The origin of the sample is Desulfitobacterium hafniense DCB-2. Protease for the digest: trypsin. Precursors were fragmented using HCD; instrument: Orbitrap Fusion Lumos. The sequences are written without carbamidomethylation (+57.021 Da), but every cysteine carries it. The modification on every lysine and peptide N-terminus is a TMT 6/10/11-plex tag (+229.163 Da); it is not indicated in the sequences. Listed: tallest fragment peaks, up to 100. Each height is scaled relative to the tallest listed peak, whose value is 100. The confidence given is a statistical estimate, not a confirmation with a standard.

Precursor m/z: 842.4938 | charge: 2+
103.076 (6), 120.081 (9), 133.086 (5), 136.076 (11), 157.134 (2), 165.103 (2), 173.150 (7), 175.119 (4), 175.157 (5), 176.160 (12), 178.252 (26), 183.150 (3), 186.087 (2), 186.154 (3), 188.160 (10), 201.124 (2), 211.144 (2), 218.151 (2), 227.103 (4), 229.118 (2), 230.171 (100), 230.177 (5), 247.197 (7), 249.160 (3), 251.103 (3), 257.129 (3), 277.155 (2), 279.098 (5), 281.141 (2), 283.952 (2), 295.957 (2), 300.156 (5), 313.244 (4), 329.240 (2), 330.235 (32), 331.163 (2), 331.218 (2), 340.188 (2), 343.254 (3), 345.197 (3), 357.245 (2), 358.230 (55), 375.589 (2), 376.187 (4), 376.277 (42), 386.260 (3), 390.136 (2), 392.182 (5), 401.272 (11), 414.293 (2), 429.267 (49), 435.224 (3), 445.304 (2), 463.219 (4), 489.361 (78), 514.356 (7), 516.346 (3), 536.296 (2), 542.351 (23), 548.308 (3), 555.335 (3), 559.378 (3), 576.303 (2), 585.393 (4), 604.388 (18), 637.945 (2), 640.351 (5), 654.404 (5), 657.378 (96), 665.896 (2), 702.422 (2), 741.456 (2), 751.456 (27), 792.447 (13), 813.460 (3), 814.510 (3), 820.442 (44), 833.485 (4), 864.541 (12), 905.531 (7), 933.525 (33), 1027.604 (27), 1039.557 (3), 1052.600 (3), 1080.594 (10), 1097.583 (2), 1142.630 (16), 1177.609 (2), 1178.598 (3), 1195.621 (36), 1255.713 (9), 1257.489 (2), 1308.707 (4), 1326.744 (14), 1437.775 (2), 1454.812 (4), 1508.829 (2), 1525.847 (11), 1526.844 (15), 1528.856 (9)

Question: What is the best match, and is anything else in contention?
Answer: QALDYLFDLK 0.99

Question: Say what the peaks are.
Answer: [(376.277, "y1"), (489.361, "y2"), (604.388, "y3"), (751.456, "y4"), (864.541, "y5"), (1027.604, "y6"), (1142.630, "y7"), (1255.713, "y8"), (1326.744, "y9"), (358.230, "b1"), (429.267, "b2"), (542.351, "b3"), (657.378, "b4"), (820.442, "b5"), (933.525, "b6"), (1080.594, "b7"), (1195.621, "b8"), (1308.707, "b9"), (640.351, "b4-NH3"), (1177.609, "b8-H2O"), (1178.598, "b8-NH3"), (330.235, "a1"), (401.272, "a2"), (514.356, "a3"), (792.447, "a5"), (905.531, "a6"), (1052.600, "a7"), (833.485, "p-H2O(2+)"), (201.124, "internal LD-CO"), (229.118, "internal LD"), (249.160, "internal YL-CO"), (251.103, "internal DY-CO"), (277.155, "internal YL"), (279.098, "internal DY"), (300.156, "internal ALD"), (376.187, "internal LFD"), (392.182, "internal LDY"), (463.219, "internal ALDY"), (120.081, "immonium F"), (136.076, "immonium Y"), (230.171, "tag ion")]

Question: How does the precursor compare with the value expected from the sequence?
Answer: Calculated m/z 842.4897 implies an error of +4.8 ppm.